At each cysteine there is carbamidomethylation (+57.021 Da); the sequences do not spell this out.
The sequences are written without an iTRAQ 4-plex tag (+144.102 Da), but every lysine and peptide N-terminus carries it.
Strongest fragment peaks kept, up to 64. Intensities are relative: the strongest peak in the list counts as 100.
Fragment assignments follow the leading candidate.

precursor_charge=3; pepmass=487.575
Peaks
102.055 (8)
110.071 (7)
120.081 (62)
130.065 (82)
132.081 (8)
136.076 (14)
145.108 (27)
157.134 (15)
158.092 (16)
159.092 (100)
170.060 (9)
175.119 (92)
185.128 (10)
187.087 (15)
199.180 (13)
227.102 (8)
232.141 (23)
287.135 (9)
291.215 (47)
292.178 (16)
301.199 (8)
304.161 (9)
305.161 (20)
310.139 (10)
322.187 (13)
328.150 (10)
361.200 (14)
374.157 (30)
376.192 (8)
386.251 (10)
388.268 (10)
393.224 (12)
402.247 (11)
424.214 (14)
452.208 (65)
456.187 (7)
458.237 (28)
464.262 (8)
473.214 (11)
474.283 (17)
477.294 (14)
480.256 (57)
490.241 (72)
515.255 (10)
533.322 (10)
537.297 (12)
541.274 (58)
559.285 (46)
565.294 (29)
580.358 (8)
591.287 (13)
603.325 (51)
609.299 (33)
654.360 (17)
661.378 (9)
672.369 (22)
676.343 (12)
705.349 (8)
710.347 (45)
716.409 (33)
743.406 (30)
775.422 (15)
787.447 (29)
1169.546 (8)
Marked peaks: y1 +R (175.119) | y2 +F (322.187) | y3 +A (393.224) | y4 +S (480.256) | y5 +E (609.299) | y6 +T (710.347) | y9 +CIW (1169.546) | b1 +F (292.178) | b2 +C (452.208) | b3 +I (565.294) | y1-NH3 (158.092) | y2-NH3 (305.161) | y5-H2O (591.287) | a2 (424.214) | a3 (537.297) | imm(E) (102.055) | imm(F) (120.081) | imm(W) (159.092) | whole tag (145.108)
Peptide: FCIWTESAFR (confidence 99%)
Explained intensity: 42%
Species: Mus musculus
Stretches of unproven order: none

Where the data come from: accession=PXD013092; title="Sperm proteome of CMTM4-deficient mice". Taxonomy: Mus musculus. Cleavage enzyme: trypsin. Measured on Q Exactive.